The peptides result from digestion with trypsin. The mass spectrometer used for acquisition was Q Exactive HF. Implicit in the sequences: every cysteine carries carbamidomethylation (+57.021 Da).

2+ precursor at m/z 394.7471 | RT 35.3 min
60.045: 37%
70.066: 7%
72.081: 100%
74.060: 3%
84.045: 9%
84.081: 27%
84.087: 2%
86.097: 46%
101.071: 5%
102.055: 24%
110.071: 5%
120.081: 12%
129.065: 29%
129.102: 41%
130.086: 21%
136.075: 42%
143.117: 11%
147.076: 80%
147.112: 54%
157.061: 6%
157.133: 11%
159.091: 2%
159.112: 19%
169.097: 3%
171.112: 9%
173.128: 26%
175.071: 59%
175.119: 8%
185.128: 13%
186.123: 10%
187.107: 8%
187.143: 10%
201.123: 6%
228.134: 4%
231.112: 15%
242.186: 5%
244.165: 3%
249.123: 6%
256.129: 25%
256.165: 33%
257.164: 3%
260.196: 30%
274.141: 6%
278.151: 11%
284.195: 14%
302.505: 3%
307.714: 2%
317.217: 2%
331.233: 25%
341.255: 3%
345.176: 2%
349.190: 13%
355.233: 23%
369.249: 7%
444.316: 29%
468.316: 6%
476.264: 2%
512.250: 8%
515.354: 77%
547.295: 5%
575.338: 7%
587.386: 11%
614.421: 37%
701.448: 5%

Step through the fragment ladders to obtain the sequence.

From precursor m/z 394.7471 and charge 2+, the neutral mass comes to 787.480 Da.

y ladder (C-terminus first), start = water + proton (19.018):
y1 147.112: +128.094 = K
y2 260.196: +113.084 = L/I
y3 331.233: +71.037 = A
y4 444.316: +113.083 = L/I
y5 515.354: +71.038 = A
y6 614.421: +99.067 = V
y7 701.448: +87.027 = S
Taking the last y ion from MH+ leaves 87.04 = S

Starting from a proton (1.007), the b series reads from the N-terminus:
b2 175.071: +174.064 = a gap consistent with S + S
b3 274.141: +99.070 = V
b4 345.176: +71.035 = A

The matched peptide reads SSVALAIK and has a calculated mass of 787.480 Da. Caveat: nothing in these steps tells L from I.

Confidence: 99%
Marked peaks: 72.081 is V immonium; 147.076 is a2; 515.354 is y5; 175.071 is b2; 147.112 is y1; 86.097 is L/I immonium; 129.102 is y1-H2O; 614.421 is y6; 60.045 is a1; 256.165 is internal ALA; 260.196 is y2; 444.316 is y4; 84.081 is K-NH3 immonium; 331.233 is y3; 256.129 is b3-H2O; 355.233 is internal VALA; 130.086 is y1-NH3; 159.112 is internal SV-CO; 284.195 is internal VAL; 185.128 is internal AL; 143.117 is internal VA-CO; 157.133 is internal AL-CO; 171.112 is internal VA; 187.107 is internal SV; 369.249 is internal ALAI; 157.061 is b2-H2O; 274.141 is b3; 242.186 is y2-H2O; 701.448 is y7; 169.097 is internal SV-H2O; 307.714 is y6^2+; 345.176 is b4